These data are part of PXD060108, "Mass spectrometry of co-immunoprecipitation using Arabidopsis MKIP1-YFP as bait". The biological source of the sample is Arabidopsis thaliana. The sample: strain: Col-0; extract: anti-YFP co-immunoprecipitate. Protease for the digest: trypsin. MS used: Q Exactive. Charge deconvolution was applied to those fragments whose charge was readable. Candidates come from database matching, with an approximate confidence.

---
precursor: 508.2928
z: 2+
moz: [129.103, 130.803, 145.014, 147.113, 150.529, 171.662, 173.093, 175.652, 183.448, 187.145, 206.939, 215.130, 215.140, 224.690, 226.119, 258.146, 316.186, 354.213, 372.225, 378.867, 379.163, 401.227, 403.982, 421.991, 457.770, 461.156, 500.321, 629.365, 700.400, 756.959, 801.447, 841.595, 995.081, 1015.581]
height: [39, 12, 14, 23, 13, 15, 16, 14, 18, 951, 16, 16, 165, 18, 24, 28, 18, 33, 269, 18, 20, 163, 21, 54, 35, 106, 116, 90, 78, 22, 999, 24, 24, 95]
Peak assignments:
- y1, 147.113
- y3, 372.225
- y4, 500.321
- y5, 629.365
- y6, 700.400
- y7, 801.447
- y7 2+, 401.227
- y8 2+, 457.770
- b2, 215.140
- b3, 316.186
- y1-H2O, 129.103
- y2-NH3, 258.146
- y3-H2O, 354.213
- a2, 187.145
- p, 1015.581
- internal-TA, 173.093
- internal-PQ, 226.119
Top hit: TITAEKPQK
Reliability: 99%
PTMs: none
Chemical formula: C44H78N12O15
Explained intensity: 88%
Bond coverage: 7 of 8
Measured neutral mass: 1014.571 Da
Order not shown by the fragments: P7-Q8